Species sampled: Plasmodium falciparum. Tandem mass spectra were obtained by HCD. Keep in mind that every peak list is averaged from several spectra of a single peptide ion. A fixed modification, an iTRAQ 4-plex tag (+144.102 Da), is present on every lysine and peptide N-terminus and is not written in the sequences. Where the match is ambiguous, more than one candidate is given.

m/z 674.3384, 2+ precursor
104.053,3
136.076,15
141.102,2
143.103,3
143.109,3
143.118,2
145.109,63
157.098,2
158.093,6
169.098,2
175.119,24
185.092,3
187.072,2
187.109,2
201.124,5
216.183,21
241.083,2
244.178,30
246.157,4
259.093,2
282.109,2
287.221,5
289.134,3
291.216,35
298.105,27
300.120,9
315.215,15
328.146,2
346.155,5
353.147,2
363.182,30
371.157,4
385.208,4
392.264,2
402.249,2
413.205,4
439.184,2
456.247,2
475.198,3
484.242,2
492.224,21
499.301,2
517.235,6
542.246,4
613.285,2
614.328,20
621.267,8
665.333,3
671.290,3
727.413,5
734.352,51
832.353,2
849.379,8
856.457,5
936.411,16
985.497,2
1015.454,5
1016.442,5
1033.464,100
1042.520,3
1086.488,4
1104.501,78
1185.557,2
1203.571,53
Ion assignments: y_1 175.119, y_3 363.182, y_4 492.224, y_5 621.267, y_6 734.352, y_7 849.379, y_8 936.411, y_9 1033.464, y_9++ 517.235, y_10 1104.501, b_1 244.178, b_2 315.215, b_4 499.301, b_5 614.328, b_6 727.413, b_7 856.457, b_8 985.497, b_9 1042.520, y_1-NH3 158.093, y_2-NH3 289.134, y_3-NH3 346.155, y_4-NH3 475.198, y_7-NH3 832.353, y_9-H2O 1015.454, y_9-NH3 1016.442, y_10-H2O 1086.488, a_1 216.183, a_2 287.221, parent-H2O++ 665.333, int. AP-CO 141.102, int. PS-CO 157.098, int. AP 169.098, int. PS 185.092, int. EG 187.072, int. EE-H2O 241.083, int. EE 259.093, int. PSD-H2O 282.109, int. PSD 300.120, int. APSD 371.157, int. PSDI 413.205, int. PSDIE 542.246, int. PSDIEE 671.290, imm(M) 104.053, tag ion 145.109
ID: VAPSDIEEGMR
Confidence: almost certain
Molecular formula: C53[13C]3H94N15[15N]O20S
Calculated monoisotopic mass: 1346.6622 Da
Share of listed intensity explained: 78%
Backbone bonds with an ion: 10 of 10